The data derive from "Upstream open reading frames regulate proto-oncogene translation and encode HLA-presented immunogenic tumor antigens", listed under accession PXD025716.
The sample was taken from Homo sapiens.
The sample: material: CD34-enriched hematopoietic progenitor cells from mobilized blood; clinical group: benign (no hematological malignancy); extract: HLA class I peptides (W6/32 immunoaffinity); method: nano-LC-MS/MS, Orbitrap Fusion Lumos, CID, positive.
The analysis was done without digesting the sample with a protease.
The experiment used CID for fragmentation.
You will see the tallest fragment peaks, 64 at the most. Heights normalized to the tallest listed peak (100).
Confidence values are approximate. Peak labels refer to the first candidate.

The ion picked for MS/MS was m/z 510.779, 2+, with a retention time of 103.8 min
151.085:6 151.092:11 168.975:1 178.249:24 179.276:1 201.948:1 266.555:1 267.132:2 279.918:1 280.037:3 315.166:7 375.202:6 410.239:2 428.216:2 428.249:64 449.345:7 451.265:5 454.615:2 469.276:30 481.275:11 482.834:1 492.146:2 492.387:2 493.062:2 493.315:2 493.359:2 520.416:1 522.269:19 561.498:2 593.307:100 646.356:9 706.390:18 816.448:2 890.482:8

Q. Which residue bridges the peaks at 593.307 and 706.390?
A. The interval measures 113.083 and matches leucine or isoleucine (L/I), residue mass 113.084.

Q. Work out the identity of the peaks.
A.
ion	m/z
y3	375.202
y4	522.269
y5	593.307
y6	706.390
b4	315.166
b5	428.249
b7	646.356
b5-H2O	410.239
b6-H2O	481.275

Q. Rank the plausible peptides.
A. GSAVIAFGLW, almost certain

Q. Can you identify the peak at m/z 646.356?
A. At m/z 646.356 the ion is b7, which denotes the first 7 residues (GSAVIAF), charge 1+.

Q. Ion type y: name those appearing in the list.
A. y3, y4, y5 and y6.